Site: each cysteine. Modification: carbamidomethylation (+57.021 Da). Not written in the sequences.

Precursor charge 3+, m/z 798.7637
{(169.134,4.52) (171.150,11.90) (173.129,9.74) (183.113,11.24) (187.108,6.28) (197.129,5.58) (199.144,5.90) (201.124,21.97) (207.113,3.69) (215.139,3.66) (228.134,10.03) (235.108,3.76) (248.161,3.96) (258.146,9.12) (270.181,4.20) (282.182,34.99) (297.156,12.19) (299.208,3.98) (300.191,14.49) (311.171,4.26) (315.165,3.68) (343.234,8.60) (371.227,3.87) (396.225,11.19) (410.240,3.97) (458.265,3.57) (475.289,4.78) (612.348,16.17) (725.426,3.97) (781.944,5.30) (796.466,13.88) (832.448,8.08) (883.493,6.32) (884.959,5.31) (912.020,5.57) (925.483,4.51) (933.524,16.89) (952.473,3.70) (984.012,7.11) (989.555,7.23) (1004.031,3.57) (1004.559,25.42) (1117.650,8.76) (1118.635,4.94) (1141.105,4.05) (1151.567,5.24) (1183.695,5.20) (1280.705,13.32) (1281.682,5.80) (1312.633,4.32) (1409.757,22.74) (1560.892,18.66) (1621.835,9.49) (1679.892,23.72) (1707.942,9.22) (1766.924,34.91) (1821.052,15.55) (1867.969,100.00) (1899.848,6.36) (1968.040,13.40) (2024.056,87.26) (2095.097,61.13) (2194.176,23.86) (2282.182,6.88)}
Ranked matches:
1) ISVAGVTSGNVEYLAHAIHQVTK, probability 0.99
Chemical formula: C106H172N30O33
Theoretical neutral mass: 2393.2703 Da
Share of listed intensity explained: 74%
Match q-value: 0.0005
Species: Danio rerio
Precursor neutral mass: 2393.269 Da
Order not fixed by the main ion series: G9-V11, Q20-V21, T22-K23
Matched peaks:
{(169.134,4.52)(?) (171.150,11.90)(?) (173.129,9.74)(a2) (183.113,11.24)(b2-H2O) (187.108,6.28)(int(SV)) (197.129,5.58)(?) (199.144,5.90)(?) (201.124,21.97)(b2) (207.113,3.69)(?) (215.139,3.66)(?) (228.134,10.03)(int(QV)) (235.108,3.76)(?) (248.161,3.96)(y2) (258.146,9.12)(int(SVA)) (270.181,4.20)(?) (282.182,34.99)(b3-H2O) (297.156,12.19)(?) (299.208,3.98)(?) (300.191,14.49)(b3) (311.171,4.26)(?) (315.165,3.68)(int(SVAG)) (343.234,8.60)(a4) (371.227,3.87)(b4) (396.225,11.19)(?) (410.240,3.97)(b5-H2O) (458.265,3.57)(y4-NH3) (475.289,4.78)(y4) (612.348,16.17)(y5) (725.426,3.97)(y6) (781.944,5.30)(?) (796.466,13.88)(y7) (832.448,8.08)(?) (883.493,6.32)(?) (884.959,5.31)(?) (912.020,5.57)(?) (925.483,4.51)(y17-H2O++) (933.524,16.89)(y8) (952.473,3.70)(?) (984.012,7.11)(y18++) (989.555,7.23)(?) (1004.031,3.57)(y19-NH3++) (1004.559,25.42)(y9) (1117.650,8.76)(y10) (1118.635,4.94)(?) (1141.105,4.05)(y22++) (1151.567,5.24)(?) (1183.695,5.20)(?) (1280.705,13.32)(y11) (1281.682,5.80)(?) (1312.633,4.32)(?) (1409.757,22.74)(y12) (1560.892,18.66)(?) (1621.835,9.49)(?) (1679.892,23.72)(y15) (1707.942,9.22)(?) (1766.924,34.91)(y16) (1821.052,15.55)(?) (1867.969,100.00)(y17) (1899.848,6.36)(?) (1968.040,13.40)(?) (2024.056,87.26)(y19) (2095.097,61.13)(y20) (2194.176,23.86)(y21) (2282.182,6.88)(?)}

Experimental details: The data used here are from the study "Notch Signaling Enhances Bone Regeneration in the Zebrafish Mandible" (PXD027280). The sample comes from Danio rerio. Enzyme: trypsin. The mass spectrometer used for acquisition was Q Exactive HF. Fragment m/z values are singly charged equivalents where a charge could be assigned, and as recorded otherwise.